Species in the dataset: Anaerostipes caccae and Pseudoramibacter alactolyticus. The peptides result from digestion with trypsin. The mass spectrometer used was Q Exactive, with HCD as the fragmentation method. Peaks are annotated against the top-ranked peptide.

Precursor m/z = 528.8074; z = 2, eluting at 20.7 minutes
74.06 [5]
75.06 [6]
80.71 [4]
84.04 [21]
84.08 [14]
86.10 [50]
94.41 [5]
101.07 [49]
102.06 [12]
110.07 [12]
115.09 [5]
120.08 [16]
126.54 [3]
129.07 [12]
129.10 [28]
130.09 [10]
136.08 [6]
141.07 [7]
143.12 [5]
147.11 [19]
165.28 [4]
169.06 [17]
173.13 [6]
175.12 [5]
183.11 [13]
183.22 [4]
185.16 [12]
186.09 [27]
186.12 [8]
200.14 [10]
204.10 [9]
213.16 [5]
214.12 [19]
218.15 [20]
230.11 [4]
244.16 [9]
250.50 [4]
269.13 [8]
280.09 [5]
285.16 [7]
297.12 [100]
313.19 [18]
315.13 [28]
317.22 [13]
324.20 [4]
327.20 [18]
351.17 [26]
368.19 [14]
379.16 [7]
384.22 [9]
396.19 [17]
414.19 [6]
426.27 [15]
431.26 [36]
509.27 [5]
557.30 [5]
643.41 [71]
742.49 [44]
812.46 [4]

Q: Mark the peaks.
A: 84.04 [imm E-H2O], 84.08 [imm K-NH3], 86.10 [imm L/I], 101.07 [imm Q], 102.06 [a1+], 129.10 [y1-H2O+], 130.09 [y1-NH3+], 147.11 [y1+], 169.06 [b2-H2O+], 185.16 [int. VI-CO], 186.09 [int. GQ], 186.12 [int. VN-CO], 200.14 [y2-H2O+], 213.16 [int. VI], 214.12 [int. VN], 218.15 [y2+], 285.16 [int. GQV], 297.12 [b3-H2O+], 313.19 [int. VNV], 315.13 [b3+], 317.22 [y3+], 327.20 [int. IVN], 384.22 [int. VNVA], 396.19 [b4-H2O+], 426.27 [int. VIVN], 431.26 [y4+], 509.27 [b5-H2O+], 643.41 [y6+], 742.49 [y7+]

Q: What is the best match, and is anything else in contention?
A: EGQVIVNVAK (near certain, 99%)